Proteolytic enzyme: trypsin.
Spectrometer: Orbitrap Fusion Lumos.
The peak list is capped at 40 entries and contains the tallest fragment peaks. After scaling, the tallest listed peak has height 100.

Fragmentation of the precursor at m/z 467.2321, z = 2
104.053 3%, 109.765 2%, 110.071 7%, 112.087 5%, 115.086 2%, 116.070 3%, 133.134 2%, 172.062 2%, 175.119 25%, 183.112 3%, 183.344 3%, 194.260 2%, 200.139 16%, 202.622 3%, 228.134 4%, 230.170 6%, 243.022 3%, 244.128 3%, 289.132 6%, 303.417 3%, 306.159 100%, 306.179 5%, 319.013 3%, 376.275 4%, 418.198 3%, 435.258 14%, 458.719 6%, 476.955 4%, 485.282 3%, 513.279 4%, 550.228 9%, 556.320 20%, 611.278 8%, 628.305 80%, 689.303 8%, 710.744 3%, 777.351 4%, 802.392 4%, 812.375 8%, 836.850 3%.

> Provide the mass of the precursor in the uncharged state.
With 1.00728 as the proton mass, (m/z − 1.00728) × 2 = 932.450 Da.

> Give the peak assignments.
{"y1 +R": 175.12, "y2 +M": 306.16, "y4 +ED": 550.23, "b2 +NL": 228.13, "b4 +RE": 513.28, "b5 +D": 628.31, "y2-NH3": 289.13, "y5-NH3": 689.30, "y6-NH3": 802.39, "b5-NH3": 611.28, "a2": 200.14, "a4": 485.28, "precursor-NH3++": 458.72, "M immonium": 104.05, "R-NH3 immonium": 112.09}

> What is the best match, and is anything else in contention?
- NLREDMR 0.98